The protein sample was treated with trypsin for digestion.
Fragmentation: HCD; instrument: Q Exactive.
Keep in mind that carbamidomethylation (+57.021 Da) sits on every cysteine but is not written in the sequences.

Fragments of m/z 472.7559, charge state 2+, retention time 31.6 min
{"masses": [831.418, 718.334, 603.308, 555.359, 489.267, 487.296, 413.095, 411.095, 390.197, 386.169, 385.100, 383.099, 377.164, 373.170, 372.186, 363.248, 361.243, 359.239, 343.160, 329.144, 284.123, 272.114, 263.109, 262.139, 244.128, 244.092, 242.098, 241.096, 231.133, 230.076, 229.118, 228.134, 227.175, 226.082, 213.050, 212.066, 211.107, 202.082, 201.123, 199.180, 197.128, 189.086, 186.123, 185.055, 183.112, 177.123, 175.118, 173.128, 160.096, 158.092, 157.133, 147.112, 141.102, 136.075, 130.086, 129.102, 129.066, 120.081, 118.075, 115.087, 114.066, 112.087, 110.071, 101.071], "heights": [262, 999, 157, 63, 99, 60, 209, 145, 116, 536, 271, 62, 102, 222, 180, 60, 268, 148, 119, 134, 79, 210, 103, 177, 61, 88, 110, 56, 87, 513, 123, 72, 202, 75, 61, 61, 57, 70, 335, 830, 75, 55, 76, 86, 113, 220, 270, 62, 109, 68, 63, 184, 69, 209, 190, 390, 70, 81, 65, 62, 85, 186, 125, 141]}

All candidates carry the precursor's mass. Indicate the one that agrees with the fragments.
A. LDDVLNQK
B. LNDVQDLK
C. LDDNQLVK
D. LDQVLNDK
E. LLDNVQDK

The answer is E. Tally of matched b and y ions: 3 for A, 4 for B, 3 for C, 5 for D and 8 for E.

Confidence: secure, 99%
Peak labels: y6 at 718.33, a2 at 199.18, y1-18 at 129.10, y7 at 831.42, y3-17 at 373.17, b2 at 227.18, y1-17 at 130.09, y1 at 147.11, y3-18 at 372.19, y2 at 262.14, y5 at 603.31, immonium Q at 101.07, DNV internal at 329.14, LDN internal at 343.16, y3 at 390.20, y4 at 489.27, y2-18 at 244.13